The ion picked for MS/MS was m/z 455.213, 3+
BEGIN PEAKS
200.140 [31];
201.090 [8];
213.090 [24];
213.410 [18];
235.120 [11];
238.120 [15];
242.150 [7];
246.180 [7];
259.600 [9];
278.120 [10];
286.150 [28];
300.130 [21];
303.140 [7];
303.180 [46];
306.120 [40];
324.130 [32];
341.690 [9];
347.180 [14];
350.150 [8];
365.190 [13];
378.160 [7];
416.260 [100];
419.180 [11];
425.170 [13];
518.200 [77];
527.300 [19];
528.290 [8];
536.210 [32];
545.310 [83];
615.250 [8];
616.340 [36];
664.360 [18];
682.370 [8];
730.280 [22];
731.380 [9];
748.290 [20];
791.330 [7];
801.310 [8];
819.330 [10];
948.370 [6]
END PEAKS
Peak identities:
235.12  int HP
242.15  int LQ
259.60  b5-H2O++
286.15  y2-NH3+
303.18  y2+
306.12  b3-H2O+
324.13  b3+
416.26  y3+
425.17  int PDPD
518.20  b5-H2O+
527.30  y4-H2O+
536.21  b5+
545.31  y4+
615.25  b6-H2O+
616.34  y5+
730.28  b7-H2O+
731.38  y6+
748.29  b7+
791.33  a8+
801.31  b8-H2O+
819.33  b8+
948.37  b9+
Candidate: EGHPDPDAELQR, 99%
Molecular formula: C56H86N18O22
Monoisotopic mass: 1362.6164 Da
Share of listed intensity explained: 73%
Bonds covered: 7 of 11
Termini: one end was not made by the enzyme

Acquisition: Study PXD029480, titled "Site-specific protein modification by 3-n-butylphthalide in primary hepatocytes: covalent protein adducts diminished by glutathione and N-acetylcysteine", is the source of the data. The sample was taken from Rattus norvegicus. The protease here was trypsin. Spectra from Q Exactive HF-X.